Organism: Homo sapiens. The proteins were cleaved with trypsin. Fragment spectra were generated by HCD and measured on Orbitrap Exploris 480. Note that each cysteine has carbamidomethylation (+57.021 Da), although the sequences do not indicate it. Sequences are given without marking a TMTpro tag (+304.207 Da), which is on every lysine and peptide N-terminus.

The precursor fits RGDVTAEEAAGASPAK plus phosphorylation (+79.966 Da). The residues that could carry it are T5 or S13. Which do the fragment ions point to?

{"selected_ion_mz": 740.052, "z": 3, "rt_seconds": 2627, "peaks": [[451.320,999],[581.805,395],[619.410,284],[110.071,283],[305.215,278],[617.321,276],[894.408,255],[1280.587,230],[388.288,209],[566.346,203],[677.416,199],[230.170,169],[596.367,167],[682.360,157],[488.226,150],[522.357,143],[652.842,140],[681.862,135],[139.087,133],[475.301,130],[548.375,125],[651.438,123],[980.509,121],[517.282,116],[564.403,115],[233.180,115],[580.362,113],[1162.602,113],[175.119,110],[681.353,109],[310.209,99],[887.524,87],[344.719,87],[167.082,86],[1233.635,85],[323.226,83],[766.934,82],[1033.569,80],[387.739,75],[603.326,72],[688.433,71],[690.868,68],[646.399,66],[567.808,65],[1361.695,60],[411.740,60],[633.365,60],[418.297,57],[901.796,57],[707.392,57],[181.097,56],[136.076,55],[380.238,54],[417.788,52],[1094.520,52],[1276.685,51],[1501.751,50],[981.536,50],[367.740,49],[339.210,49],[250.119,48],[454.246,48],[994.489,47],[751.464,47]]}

Supporting ion data: b8(2+) at 581.805, b9(2+) at 617.321 and b10(2+) at 652.842. Fit: S13, not T5. The site turns out to be S13: RGDVTAEEAAGAS(+79.97)PAK.

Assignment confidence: firm
Assigned peaks:
* 305.215 = intact tag
* 310.209 = y3(2+)
* 344.719 = y4-98(2+)
* 380.238 = y5-98(2+)
* 451.320 = y1
* 517.282 = b7(2+)
* 522.357 = y2
* 581.805 = b8(2+)
* 617.321 = b9(2+)
* 619.410 = y3
* 633.365 = b3
* 652.842 = b10(2+)
* 681.353 = b11(2+)
* 688.433 = y4-98
* 707.392 = prec-98(3+)
* 887.524 = y7-98
* 1033.569 = b7
* 1162.602 = b8
* 1233.635 = b9
* 1361.695 = b11
* 1501.751 = b13-98